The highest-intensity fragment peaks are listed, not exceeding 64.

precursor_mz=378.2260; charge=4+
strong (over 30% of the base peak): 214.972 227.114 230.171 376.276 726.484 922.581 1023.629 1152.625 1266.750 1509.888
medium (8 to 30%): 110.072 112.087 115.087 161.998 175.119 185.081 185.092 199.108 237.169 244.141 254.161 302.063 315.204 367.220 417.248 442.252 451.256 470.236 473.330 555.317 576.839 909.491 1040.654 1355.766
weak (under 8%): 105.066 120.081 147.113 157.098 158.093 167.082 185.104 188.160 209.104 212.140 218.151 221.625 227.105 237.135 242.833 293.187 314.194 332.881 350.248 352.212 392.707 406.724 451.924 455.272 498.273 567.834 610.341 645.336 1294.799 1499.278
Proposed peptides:
1. SRPETGRPRPK[TMT6plex] (prob. 98%)
PTMs: a TMT 6/10/11-plex tag on K11; Precursor error: +0.7 ppm; Share of listed intensity explained: 57%; Bond coverage: 5 of 10; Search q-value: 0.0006; Measured neutral mass: 1508.875 Da
Peak identities: immonium R-NH3 (112.09); int(PE-CO) (199.11); int(PE) (227.11); b2-NH3+ (227.11); intact tag (230.17); y2++ (237.17); y4+++ (242.83); b2+ (244.14); int(RP) (254.16); y1+ (376.28); b7++ (392.71); b4+ (470.24); y2+ (473.33); y8-NH3++ (576.84); y4+ (726.48); y6-NH3+ (922.58); y7-NH3+ (1023.63); y7+ (1040.65); y9+ (1266.75); p+ (1509.89)

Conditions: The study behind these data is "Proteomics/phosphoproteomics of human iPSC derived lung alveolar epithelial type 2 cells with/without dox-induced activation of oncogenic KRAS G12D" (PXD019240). Species sampled: Homo sapiens. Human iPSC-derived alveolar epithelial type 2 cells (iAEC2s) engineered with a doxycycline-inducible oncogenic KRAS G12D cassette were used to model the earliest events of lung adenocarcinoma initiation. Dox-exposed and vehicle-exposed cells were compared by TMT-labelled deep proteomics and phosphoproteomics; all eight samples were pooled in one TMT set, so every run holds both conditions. Sample details: strain: iPSC line with NKX2-1 GFP and SFTPC tdTomato reporters; material: iPSC-derived alveolar epithelial type 2 cells; genotype: doxycycline-inducible KRAS G12D in AAVS1; extract: whole proteome; tmt mix: doxycycline vs vehicle. Digestion of the proteins employed trypsin. Measurements were performed with Q Exactive HF-X as the instrument. The software merged each recognised isotope cluster into one peak at charge 1.